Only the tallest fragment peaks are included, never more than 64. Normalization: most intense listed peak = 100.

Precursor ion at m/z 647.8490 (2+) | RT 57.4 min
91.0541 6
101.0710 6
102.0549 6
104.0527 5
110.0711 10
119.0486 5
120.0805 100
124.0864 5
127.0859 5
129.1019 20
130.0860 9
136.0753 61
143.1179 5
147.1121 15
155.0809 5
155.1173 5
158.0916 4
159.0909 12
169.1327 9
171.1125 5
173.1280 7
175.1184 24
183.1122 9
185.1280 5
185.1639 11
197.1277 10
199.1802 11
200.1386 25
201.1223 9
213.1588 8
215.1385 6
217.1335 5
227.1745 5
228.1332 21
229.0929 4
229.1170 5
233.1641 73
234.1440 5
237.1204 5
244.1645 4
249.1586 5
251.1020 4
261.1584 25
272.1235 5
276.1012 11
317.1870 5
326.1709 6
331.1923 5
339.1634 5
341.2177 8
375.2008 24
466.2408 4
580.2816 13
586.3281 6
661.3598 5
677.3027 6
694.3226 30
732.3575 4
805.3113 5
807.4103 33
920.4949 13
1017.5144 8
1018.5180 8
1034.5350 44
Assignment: FINLLNNYQR
Confidence: very high
Modified residues: none
Chemical formula: C59H91N17O16
Monoisotopic mass: 1293.6830 Da
Precursor mass error: +0.4 ppm
Matched intensity: 66%
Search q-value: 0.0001
Peak assignments:
| m/z | ion |
|---|---|
| 175.1184 | y1+ |
| 466.2408 | y3+ |
| 580.2816 | y4+ |
| 694.3226 | y5+ |
| 807.4103 | y6+ |
| 920.4949 | y7+ |
| 1034.5350 | y8+ |
| 261.1584 | b2+ |
| 375.2008 | b3+ |
| 158.0916 | y1-NH3+ |
| 677.3027 | y5-NH3+ |
| 1017.5144 | y8-NH3+ |
| 233.1641 | a2+ |
| 199.1802 | internal LL-CO |
| 200.1386 | internal IN-CO |
| 227.1745 | internal LL |
| 228.1332 | internal IN |
| 229.0929 | internal NN |
| 341.2177 | internal INL |
| 101.0710 | immonium Q |
| 120.0805 | immonium F |
| 136.0753 | immonium Y |
| 1018.5180 | y8-NH3+ iso1 |

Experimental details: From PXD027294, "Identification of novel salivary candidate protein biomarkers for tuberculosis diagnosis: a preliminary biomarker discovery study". Sample organism: Homo sapiens. Proteins were subjected to digestion with trypsin. Mass spectrometer: Q Exactive. Fragmentation method: HCD.